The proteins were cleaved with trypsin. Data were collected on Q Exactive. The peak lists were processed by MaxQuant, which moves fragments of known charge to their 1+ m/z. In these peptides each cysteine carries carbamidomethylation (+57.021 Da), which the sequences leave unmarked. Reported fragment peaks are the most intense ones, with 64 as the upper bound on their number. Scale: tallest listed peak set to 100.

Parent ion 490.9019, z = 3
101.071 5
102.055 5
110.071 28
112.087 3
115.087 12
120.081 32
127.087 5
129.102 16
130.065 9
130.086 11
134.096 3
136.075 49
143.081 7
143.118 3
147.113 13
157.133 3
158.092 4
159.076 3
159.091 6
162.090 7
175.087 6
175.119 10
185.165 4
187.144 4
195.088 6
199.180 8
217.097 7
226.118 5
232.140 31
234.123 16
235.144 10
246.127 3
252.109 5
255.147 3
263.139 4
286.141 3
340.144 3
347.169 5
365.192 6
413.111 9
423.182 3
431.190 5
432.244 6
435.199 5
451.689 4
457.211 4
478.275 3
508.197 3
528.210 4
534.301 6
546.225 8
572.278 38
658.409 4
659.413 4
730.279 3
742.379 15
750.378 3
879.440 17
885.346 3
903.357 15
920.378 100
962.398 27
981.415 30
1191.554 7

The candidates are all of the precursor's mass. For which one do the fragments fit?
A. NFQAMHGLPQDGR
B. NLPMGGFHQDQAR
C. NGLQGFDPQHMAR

Choice A (NFQAMHGLPQDGR). b and y ions matched to peaks: 6 for A, 1 for B and 1 for C.

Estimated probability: 99%
Explained peaks:
y1	175.119
y2	232.140
y3	347.169
y5	572.278
y7	742.379
y8	879.440
y1-NH3	158.092
y4-H2O	457.211
a2	234.123
internal AMH	340.144
immonium Q	101.071
immonium H	110.071
immonium R-NH3	112.087
immonium F	120.081